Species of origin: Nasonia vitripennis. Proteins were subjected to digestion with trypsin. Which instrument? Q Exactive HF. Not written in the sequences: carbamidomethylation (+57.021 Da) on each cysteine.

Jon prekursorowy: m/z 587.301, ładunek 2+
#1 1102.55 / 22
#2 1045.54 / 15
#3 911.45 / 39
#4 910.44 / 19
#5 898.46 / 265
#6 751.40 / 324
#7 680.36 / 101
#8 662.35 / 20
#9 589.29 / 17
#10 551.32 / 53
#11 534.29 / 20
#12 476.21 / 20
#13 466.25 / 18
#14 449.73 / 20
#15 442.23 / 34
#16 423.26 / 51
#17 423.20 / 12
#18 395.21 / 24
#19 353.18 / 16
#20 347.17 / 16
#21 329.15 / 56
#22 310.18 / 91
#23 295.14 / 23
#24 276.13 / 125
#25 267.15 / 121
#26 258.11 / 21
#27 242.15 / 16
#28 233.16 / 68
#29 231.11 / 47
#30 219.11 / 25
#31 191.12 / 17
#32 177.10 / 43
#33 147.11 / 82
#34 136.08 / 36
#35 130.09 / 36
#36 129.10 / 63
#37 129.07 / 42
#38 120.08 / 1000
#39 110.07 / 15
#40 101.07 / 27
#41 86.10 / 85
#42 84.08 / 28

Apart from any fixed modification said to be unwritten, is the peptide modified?
No modifications to list.

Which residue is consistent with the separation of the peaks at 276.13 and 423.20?
Observed 147.07, residue mass 147.07, matched to phenylalanine (F).

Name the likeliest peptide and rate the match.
{"AGFFAEQLYK": "confident, 99%"}

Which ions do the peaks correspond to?
84.08: imm K-NH3, 86.10: imm L/I, 101.07: a2, 120.08: imm F, 129.07: b2, 129.10: y1-H2O, 130.09: y1-NH3, 136.08: imm Y, 147.11: y1, 191.12: internal-FA-CO, 219.11: internal-FA, 242.15: internal-QL, 258.11: internal-EQ, 267.15: internal-FF-CO, 276.13: b3, 295.14: internal-FF, 310.18: y2, 329.15: internal-AEQ, 395.21: a4, 423.20: b4, 423.26: y3, 442.23: internal-AEQL, 449.73: y7++, 476.21: internal-FAEQ, 534.29: y4-NH3, 551.32: y4, 662.35: y5-H2O, 680.36: y5, 751.40: y6, 898.46: y7, 1102.55: y9

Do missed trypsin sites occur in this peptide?
It has none.